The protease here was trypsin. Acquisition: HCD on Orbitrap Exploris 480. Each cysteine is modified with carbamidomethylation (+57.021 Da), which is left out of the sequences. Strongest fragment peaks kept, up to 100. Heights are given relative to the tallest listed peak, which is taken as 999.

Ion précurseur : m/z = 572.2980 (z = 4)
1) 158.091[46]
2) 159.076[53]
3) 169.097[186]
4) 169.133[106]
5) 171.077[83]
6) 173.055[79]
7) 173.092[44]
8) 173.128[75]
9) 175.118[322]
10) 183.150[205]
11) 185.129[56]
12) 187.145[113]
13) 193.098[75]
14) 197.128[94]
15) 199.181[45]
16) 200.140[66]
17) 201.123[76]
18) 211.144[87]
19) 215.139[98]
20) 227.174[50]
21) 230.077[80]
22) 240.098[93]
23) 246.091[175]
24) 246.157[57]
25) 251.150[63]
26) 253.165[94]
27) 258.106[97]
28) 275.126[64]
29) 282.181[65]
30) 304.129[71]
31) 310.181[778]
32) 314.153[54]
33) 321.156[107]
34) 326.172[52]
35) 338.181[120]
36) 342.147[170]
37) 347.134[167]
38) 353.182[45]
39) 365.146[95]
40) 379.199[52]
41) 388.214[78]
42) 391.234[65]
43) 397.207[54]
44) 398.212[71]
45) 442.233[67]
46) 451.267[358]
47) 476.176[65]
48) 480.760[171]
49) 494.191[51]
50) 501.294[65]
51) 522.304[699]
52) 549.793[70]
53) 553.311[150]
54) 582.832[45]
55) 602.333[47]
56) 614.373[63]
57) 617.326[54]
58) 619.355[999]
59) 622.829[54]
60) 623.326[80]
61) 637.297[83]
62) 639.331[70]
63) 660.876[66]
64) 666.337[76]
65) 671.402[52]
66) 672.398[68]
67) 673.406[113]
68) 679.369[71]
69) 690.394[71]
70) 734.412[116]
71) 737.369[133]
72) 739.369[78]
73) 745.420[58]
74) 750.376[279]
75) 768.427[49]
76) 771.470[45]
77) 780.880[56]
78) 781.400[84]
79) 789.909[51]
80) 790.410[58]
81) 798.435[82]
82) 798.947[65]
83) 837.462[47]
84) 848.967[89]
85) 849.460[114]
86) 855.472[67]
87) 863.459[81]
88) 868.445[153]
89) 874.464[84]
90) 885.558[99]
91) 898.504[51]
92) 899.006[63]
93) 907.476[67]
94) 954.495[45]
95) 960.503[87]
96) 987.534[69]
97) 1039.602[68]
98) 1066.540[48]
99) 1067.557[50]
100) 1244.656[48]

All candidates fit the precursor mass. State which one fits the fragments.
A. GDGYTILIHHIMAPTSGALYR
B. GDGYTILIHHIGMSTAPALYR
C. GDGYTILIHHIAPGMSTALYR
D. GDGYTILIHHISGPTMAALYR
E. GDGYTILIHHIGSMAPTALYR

Choice B, GDGYTILIHHIGMSTAPALYR.

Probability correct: 99%
Marked peaks: 175.118 [y1]; 338.181 [y2]; 451.267 [y3]; 522.304 [y4]; 619.355 [y5]; 310.181 [y5 2+]; 690.394 [y6]; 1066.540 [y10]; 173.055 [b2]; 230.077 [b3]; 494.191 [b5]; 639.331 [b12 2+]; 158.091 [y1-NH3]; 321.156 [y2-NH3]; 602.333 [y5-NH3]; 476.176 [b5-H2O]; 739.369 [b14-H2O 2+]; 282.181 [internal-PAL]; 501.294 [internal-LIHH]